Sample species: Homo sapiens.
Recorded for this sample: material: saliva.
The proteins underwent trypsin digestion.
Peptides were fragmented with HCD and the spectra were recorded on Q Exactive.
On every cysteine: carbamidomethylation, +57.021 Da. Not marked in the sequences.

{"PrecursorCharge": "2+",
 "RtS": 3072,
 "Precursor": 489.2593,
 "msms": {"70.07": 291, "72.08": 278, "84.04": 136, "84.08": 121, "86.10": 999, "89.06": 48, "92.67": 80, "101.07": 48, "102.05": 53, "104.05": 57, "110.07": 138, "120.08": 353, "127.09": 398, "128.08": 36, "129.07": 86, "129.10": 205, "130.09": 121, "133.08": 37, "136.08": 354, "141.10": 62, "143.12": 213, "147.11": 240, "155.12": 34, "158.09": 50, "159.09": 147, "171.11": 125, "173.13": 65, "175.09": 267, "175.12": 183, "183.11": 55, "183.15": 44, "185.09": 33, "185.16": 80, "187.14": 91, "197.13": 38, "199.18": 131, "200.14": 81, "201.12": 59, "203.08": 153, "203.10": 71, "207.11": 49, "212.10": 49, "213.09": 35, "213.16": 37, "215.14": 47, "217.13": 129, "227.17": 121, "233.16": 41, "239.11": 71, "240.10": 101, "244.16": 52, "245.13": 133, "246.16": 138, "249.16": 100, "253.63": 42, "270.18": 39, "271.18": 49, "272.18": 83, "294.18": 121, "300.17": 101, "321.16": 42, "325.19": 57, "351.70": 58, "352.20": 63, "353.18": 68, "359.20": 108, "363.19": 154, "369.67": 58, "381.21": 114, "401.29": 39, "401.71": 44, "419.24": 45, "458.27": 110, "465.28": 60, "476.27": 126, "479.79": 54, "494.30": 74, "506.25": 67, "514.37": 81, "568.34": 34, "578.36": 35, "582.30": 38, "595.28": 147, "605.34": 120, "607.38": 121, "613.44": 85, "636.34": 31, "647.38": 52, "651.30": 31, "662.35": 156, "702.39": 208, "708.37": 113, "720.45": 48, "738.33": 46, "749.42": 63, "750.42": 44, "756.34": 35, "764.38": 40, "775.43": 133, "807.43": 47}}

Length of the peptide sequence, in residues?
Number of residues: 8.

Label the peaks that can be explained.
mz,ion
147.11,y1
363.19,y3
476.27,y4
662.35,y5
775.43,y6
203.08,b2
129.10,y1-H2O
130.09,y1-NH3
175.09,a2
84.04,imm. E-H2O
84.08,imm. K-NH3
86.10,imm. L/I
102.05,imm. E
104.05,imm. M
159.09,imm. W

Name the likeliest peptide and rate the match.
AMLWLSEK
Estimated confidence: 99%
Further peaks fit a co-eluting peptide: RHPDYSVVLLLR [z=3] - y1 175.12, y3 401.29, b4 506.25, y4 514.37, y5 613.44, b6 756.34